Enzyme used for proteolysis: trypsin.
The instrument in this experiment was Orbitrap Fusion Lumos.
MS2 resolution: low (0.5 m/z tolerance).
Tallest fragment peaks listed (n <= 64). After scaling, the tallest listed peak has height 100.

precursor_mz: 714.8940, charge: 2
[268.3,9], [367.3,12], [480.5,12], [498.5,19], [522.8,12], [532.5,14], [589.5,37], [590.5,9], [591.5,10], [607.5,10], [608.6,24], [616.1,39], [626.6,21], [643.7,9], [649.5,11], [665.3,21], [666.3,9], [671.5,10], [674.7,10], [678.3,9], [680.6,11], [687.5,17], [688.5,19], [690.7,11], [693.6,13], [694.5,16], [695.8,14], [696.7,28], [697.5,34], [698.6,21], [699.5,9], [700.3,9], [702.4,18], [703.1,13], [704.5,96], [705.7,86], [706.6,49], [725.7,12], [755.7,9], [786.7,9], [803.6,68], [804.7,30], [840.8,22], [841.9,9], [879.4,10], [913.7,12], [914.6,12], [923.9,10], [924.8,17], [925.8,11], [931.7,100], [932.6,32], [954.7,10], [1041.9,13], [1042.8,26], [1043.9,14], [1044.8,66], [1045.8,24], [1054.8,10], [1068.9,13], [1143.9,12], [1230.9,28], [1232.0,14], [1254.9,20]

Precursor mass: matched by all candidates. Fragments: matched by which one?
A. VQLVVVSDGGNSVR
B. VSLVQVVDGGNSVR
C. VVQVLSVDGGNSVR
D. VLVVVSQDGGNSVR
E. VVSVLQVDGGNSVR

Option E. For the b and y ions, the match counts are 9 for A, 11 for B, 13 for C, 10 for D and 18 for E.

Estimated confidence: 99%
Annotated peaks:
mz,ion
268.3,b3-18
480.5,b5-18
498.5,b5
532.5,y5
589.5,y6
590.5,y6 M+1
608.6,b6-18
616.1,y12(2+)
626.6,b6
687.5,y7-17
704.5,y7
725.7,b7
803.6,y8
804.7,y8 M+1
840.8,b8
841.9,b8 M+1
931.7,y9
932.6,y9 M+1
954.7,b10
1044.8,y10
1045.8,y10 M+1
1068.9,b11
1143.9,y11
1230.9,y12
1232.0,y12 M+1
1254.9,b13